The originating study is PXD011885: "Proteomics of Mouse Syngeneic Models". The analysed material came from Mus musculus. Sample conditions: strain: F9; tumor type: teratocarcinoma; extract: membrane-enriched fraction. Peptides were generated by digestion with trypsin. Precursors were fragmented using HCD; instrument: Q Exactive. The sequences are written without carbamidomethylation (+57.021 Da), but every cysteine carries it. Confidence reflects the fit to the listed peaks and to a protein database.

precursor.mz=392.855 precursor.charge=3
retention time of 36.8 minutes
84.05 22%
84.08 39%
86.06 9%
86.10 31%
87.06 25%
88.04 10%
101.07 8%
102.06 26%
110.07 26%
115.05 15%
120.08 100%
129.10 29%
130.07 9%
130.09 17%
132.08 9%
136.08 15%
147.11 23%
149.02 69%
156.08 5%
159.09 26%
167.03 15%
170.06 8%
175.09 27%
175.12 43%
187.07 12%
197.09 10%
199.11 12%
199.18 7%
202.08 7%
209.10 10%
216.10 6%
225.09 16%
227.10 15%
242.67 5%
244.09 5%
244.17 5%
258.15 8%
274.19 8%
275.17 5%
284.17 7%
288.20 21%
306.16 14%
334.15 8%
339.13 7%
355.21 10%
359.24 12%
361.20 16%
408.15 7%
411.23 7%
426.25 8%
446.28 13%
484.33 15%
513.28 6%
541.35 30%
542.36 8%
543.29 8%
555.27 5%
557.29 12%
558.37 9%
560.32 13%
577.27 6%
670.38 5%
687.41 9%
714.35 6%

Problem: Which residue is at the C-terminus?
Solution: Lysine, written K.

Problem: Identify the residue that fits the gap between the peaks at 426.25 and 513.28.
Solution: Observed difference: 87.03. Matching residue: serine (S). Residue mass: 87.03.

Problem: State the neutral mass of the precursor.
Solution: That works out to 1175.543 Da: (m/z − 1.00728) × 3.

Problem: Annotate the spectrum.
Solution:
immonium E-H2O 84.05
immonium K-NH3 84.08
immonium N 87.06
immonium E 102.06
immonium H 110.07
immonium F 120.08
y1-H2O 129.10
y1-NH3 130.09
y1 147.11
immonium W 159.09
y2 284.17
a2 306.16
b2 334.15
y3 355.21
y4 426.25
y5 513.28
y7 714.35

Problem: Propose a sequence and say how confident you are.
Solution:
  FWESNSAAHK, 99%